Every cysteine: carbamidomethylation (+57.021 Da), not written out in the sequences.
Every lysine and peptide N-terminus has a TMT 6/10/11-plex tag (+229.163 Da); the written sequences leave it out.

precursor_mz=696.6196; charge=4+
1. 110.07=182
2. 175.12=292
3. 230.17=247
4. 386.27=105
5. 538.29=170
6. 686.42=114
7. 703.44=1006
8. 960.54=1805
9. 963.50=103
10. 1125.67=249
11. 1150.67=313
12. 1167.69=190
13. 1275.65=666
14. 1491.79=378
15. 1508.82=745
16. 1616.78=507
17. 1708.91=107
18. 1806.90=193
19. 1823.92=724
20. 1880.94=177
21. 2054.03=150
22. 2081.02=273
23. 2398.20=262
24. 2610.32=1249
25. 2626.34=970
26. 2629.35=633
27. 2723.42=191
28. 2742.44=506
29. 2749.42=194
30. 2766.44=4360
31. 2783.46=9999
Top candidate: RLQQQQRPEDAEDGAEGGGKR (90%)
Molecular formula: C108[13C]8H193N37[15N]2O40; Precursor mass error: +0.6 ppm; Bonds covered: 8 of 20; Protein: RNA cytosine C(5)-methyltransferase NSUN2 (NSUN2, Q08J23); Residues: 9-29
Assigned peaks: 175.12 is y1 | 703.44 is y5 | 960.54 is y8 | 538.29 is y9 2+ | 1275.65 is y11 | 1616.78 is y14 | 2398.20 is y20 | 386.27 is b1 | 1167.69 is b7 | 1508.82 is b10 | 1708.91 is b12 | 1823.92 is b13 | 1880.94 is b14 | 2081.02 is b16 | 686.42 is y5-NH3 | 1150.67 is b7-NH3 | 1491.79 is b10-NH3 | 1806.90 is b13-NH3 | 2783.46 is p | 230.17 is cleaved tag

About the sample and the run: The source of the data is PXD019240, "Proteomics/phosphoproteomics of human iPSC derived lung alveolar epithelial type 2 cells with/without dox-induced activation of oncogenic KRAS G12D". The sample derives from Homo sapiens. Sample conditions: strain: iPSC line with NKX2-1 GFP and SFTPC tdTomato reporters; material: iPSC-derived alveolar epithelial type 2 cells; genotype: doxycycline-inducible KRAS G12D in AAVS1; extract: whole proteome; tmt mix: doxycycline vs vehicle. Proteolytic enzyme: trypsin. MS used: Q Exactive HF-X. These are deconvoluted peaks, so an ion of higher charge, the precursor included, can appear at its 1+ m/z.